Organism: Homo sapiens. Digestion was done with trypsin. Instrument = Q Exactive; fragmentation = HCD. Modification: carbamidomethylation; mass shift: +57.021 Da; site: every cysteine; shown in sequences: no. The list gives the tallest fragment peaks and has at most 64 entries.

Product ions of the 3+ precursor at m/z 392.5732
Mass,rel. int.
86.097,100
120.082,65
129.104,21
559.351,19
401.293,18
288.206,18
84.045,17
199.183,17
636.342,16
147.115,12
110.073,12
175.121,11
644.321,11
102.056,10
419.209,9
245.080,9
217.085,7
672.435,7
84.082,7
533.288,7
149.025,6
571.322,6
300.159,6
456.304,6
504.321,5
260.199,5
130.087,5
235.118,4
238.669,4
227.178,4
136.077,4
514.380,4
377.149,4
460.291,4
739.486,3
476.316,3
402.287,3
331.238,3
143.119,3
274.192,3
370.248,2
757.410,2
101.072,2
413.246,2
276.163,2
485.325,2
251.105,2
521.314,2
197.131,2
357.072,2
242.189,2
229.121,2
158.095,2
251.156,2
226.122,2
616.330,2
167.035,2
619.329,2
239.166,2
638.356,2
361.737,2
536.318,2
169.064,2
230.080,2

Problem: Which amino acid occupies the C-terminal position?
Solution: Arginine, R.

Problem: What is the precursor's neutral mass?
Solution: From (m/z − 1.00728) × 3 we get 1174.698 Da.

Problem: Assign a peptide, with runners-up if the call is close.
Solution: EGLHPQIIIR
Confidence: 99%
Competing matches: none close

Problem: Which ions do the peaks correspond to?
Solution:
175.121 → y1 +R
288.206 → y2 +I
401.293 → y3 +I
514.380 → y4 +I
739.486 → y6 +PQ
370.248 → y6 2+
300.159 → b3 +EGL
158.095 → y1-NH3
361.737 → y6-NH3 2+
169.064 → b2-H2O
419.209 → b4-H2O
644.321 → b6-H2O
757.410 → b7-H2O
102.056 → a1
84.045 → Imm-E-H2O
86.097 → Imm-L/I
101.072 → Imm-Q
110.073 → Imm-H

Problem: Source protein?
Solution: T-complex protein 1 subunit eta (CCT7, Q99832), residues 114 to 123.

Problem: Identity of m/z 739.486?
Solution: At m/z 739.486 the ion is y6, which denotes the last 6 residues (PQIIIR), charge 1+.